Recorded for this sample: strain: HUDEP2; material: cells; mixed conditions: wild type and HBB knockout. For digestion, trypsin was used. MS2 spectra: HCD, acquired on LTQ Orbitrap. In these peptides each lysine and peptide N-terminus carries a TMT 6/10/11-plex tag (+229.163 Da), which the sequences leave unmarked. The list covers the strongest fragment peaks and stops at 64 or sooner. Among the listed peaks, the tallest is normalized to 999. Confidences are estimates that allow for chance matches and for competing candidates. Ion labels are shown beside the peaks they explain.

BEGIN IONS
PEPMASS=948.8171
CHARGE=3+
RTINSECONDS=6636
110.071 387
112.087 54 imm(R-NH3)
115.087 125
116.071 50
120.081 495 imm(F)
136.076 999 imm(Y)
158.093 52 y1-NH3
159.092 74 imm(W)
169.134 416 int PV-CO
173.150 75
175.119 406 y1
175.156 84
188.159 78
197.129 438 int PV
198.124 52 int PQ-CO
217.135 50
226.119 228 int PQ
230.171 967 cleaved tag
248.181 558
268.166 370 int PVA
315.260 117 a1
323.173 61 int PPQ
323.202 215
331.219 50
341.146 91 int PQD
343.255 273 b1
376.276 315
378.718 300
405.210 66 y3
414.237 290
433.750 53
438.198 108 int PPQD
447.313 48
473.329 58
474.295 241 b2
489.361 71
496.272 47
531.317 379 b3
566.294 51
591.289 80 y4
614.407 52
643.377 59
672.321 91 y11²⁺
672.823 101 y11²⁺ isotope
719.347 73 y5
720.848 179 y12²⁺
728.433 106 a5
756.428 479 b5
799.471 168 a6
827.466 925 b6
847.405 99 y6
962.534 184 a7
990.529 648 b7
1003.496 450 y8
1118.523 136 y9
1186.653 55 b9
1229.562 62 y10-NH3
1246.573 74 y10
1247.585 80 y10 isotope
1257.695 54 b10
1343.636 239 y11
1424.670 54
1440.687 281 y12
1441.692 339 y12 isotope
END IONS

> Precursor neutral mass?
Take the m/z, subtract 1.00728, multiply what remains by 3, and you get 2843.429 Da.

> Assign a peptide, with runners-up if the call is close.
LMGPQAYPVAFPPQDGVQQWTER (prob. 99%)